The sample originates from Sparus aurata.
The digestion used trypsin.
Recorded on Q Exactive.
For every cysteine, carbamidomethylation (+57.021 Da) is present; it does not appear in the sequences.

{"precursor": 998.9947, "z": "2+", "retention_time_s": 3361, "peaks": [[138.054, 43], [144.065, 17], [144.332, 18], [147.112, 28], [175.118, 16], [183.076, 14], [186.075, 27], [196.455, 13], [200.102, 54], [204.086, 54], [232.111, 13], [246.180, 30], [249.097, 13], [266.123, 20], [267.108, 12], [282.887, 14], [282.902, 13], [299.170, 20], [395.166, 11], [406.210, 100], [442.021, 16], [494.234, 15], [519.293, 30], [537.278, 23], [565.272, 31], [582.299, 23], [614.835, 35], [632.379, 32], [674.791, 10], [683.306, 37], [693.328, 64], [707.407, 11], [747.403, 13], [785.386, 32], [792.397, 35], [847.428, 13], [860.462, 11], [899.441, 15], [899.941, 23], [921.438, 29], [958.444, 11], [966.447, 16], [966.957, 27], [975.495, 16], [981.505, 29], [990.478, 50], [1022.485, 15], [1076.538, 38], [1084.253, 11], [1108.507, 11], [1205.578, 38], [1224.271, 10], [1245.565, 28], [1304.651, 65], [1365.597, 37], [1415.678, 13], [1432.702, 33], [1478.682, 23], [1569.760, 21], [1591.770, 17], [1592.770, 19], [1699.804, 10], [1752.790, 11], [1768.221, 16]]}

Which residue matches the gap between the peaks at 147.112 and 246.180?
The gap is 99.068, which matches valine (V), residue mass 99.068.

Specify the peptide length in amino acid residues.
Length: 17 residues.

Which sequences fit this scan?
AQVEHQVETNNDLLCVK [99%]

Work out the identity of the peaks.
{"147.112": "y1", "246.180": "y2", "406.210": "y3", "519.293": "y4", "632.379": "y5", "747.403": "y6", "975.495": "y8", "1076.538": "y9", "1205.578": "y10", "1304.651": "y11", "1432.702": "y12", "1569.760": "y13", "785.386": "y13^2+", "899.441": "y15^2+", "200.102": "b2", "299.170": "b3", "565.272": "b5", "693.328": "b6", "792.397": "b7", "921.438": "b8", "1022.485": "b9", "1365.597": "b12", "683.306": "b12^2+", "1478.682": "b13", "1591.770": "b14", "1415.678": "y12-NH3", "183.076": "b2-NH3", "674.791": "b12-NH3^2+", "537.278": "a5", "990.478": "p-NH3^2+", "249.097": "internal EH-H2O", "266.123": "internal HQ", "267.108": "internal EH", "395.166": "internal EHQ", "494.234": "internal QVEH", "899.941": "y15^2+ iso1", "1592.770": "b14 iso1"}

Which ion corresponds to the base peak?
m/z 406.210 is assigned as y3, that is, the last 3 residues (CVK), charge 1+.

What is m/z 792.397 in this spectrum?
m/z 792.397 represents b7, namely the first 7 residues (AQVEHQV), charge 1+.

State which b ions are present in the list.
b2, b3, b5, b6, b7, b8, b9, b12, b13 and b14.

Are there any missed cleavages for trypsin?
Zero.